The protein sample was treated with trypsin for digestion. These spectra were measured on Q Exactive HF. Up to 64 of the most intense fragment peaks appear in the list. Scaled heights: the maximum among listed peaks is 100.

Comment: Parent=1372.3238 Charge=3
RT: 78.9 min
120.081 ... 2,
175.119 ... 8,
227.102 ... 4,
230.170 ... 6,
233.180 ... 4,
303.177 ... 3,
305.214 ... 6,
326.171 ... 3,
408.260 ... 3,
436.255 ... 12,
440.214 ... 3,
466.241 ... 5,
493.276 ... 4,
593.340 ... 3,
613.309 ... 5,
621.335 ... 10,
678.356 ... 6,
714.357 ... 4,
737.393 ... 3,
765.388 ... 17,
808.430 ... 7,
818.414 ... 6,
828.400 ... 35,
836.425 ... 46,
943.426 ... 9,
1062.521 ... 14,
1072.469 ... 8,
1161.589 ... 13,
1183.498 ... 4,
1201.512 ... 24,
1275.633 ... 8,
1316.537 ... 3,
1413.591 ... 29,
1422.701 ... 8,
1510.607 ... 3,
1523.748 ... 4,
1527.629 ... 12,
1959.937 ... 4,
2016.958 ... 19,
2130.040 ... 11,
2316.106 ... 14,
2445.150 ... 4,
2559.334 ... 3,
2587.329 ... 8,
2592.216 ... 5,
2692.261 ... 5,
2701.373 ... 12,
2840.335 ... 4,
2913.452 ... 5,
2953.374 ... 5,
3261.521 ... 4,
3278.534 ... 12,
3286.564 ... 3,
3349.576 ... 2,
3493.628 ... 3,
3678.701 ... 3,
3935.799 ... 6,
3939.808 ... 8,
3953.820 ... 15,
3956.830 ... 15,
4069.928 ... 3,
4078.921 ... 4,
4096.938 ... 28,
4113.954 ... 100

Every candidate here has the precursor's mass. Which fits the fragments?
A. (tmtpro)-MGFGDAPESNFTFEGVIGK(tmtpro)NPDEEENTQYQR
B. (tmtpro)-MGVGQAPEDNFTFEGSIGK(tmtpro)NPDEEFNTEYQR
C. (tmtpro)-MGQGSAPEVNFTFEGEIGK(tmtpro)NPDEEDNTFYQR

(C)

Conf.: 99%
Explained peaks: [(175.119, "y1"), (303.177, "y2"), (466.241, "y3"), (613.309, "y4"), (714.357, "y5"), (828.400, "y6"), (943.426, "y7"), (1072.469, "y8"), (1201.512, "y9"), (1316.537, "y10"), (1413.591, "y11"), (1527.629, "y12"), (1959.937, "y13"), (2016.958, "y14"), (2130.040, "y15"), (2316.106, "y17"), (2445.150, "y18"), (2592.216, "y19"), (2840.335, "y21"), (436.255, "b1"), (493.276, "b2"), (621.335, "b3"), (678.356, "b4"), (765.388, "b5"), (836.425, "b6"), (1062.521, "b8"), (1161.589, "b9"), (1275.633, "b10"), (1422.701, "b11"), (1523.748, "b12"), (1183.498, "y9-18"), (1510.607, "y12-17"), (3261.521, "y25-18"), (818.414, "b6-18"), (408.260, "a1"), (593.340, "a3"), (737.393, "a5"), (808.430, "a6"), (227.102, "PE internal"), (326.171, "PEV internal"), (440.214, "PEVN internal"), (120.081, "immonium F"), (305.214, "tag ion")]